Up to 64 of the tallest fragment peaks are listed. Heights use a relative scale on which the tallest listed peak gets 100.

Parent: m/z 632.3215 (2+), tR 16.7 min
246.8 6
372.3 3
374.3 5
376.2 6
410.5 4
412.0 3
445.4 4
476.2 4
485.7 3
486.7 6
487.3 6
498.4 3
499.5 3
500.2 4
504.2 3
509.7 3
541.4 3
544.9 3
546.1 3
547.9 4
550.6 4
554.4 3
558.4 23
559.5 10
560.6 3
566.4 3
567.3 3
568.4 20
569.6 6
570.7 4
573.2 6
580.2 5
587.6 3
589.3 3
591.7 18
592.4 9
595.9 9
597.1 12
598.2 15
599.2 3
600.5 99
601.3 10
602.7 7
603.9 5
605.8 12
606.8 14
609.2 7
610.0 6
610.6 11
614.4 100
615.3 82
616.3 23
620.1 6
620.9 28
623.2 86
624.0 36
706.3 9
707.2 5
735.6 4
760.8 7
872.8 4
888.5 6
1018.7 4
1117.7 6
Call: M(ox)VENTDAIARK
Reliability: 99%
Next best: nothing close
Elemental formula: C51H90N16O19S; Calculated monoisotopic mass: 1262.6289 Da; Intensity explained: 21%; Bond coverage: 5 of 10; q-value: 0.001; Source protein: Putative endopeptidase (SAMN02745229_03745, A0A1M6EM26); Protein's organism: Butyrivibrio fibrisolvens; Neutral mass: 1262.628 Da
Assigned peaks: y_3 374.3 | y_4 487.3 | y_5 558.4 | y_8 888.5 | b_3 376.2 | b_6 706.3 | b_10 1117.7 | y_5-NH3 541.4 | b_5-H2O 573.2 | parent-H2O(2+) 623.2 | y_5+i 559.5 | b_6+i 707.2

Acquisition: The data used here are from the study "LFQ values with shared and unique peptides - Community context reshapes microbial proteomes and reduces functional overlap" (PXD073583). Conditions of this sample: medium: YCFA medium. Enzyme: trypsin. The technique used to fragment the peptides was CID. Expect fragment mass errors of up to 0.5 m/z.